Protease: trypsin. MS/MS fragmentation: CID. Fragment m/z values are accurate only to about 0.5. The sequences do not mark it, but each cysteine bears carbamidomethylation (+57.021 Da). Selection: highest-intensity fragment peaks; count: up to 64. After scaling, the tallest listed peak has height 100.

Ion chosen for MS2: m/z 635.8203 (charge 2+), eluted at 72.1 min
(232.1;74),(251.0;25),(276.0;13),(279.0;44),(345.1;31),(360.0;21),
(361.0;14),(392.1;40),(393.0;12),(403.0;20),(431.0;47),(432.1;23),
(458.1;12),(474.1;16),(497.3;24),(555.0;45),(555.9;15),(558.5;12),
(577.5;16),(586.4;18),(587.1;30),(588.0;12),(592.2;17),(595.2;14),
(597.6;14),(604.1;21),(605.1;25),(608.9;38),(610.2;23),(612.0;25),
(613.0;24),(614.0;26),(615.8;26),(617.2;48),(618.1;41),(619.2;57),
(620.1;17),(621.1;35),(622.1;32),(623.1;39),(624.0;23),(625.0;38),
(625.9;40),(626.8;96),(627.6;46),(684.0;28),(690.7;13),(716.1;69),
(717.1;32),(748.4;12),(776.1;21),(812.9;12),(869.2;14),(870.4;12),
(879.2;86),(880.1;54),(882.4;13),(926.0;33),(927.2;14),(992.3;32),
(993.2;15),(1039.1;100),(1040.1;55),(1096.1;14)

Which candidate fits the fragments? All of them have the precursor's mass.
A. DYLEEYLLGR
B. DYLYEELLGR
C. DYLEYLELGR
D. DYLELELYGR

Candidate B: DYLYEELLGR. b and y ions with a match: 12 for A, 15 for B, 12 for C and 7 for D.

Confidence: 0.99
Labelled peaks:
232.1 y2
251.0 a2
279.0 b2
345.1 y3
392.1 b3
393.0 b3 13C
458.1 y4
555.0 b4
555.9 b4 13C
587.1 y5
588.0 y5 13C
626.8 parent-H2O++
684.0 b5
716.1 y6
717.1 y6 13C
879.2 y7
880.1 y7 13C
926.0 b7
927.2 b7 13C
992.3 y8
993.2 y8 13C
1039.1 b8
1040.1 b8 13C
1096.1 b9